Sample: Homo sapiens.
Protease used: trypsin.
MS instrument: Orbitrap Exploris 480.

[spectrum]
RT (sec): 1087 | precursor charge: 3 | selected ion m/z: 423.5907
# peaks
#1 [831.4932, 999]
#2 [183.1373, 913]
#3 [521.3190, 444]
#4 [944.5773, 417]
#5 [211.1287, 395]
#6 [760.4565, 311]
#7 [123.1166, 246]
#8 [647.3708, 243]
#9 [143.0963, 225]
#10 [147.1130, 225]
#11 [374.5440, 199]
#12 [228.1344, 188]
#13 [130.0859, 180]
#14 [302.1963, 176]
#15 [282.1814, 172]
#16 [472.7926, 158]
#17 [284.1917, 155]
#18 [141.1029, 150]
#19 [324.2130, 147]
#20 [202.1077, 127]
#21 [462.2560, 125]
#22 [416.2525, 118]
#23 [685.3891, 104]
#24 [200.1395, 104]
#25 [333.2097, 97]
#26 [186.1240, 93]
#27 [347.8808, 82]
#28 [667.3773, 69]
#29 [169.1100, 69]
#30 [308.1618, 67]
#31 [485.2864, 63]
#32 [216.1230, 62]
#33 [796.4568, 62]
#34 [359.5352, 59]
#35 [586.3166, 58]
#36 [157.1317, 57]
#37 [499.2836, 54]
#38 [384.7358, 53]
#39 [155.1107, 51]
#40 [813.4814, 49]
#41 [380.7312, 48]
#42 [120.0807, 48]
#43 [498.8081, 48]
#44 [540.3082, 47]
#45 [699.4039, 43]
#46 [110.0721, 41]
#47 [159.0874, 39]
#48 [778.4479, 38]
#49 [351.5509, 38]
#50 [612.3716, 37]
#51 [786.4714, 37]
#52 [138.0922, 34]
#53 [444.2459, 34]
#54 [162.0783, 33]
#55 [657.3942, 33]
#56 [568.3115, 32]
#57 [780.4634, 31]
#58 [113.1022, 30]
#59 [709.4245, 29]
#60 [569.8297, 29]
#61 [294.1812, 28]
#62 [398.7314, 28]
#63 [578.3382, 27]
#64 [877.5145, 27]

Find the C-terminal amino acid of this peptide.
K = lysine.

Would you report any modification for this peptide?
Yes, it carries carbamidomethylation on K7.

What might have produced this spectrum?
INPLALK(cam)ESVK
ID confidence: very likely

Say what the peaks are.
130.0859: y1-NH3 | 147.1130: y1 | 200.1395: a2 | 228.1344: b2 | 282.1814: int PLA | 308.1618: b3-NH3 | 333.2097: y3 | 347.8808: y9(3+) | 380.7312: y6(2+) | 416.2525: y7(2+) | 444.2459: y4-H2O | 462.2560: y4 | 472.7926: y8(2+) | 499.2836: int ALK(cam)E | 521.3190: y9(2+) | 569.8297: y10-NH3(2+) | 578.3382: y10(2+) | 647.3708: y5 | 709.4245: int PLALK(cam)E | 760.4565: y6 | 813.4814: y7-H2O | 831.4932: y7 | 944.5773: y8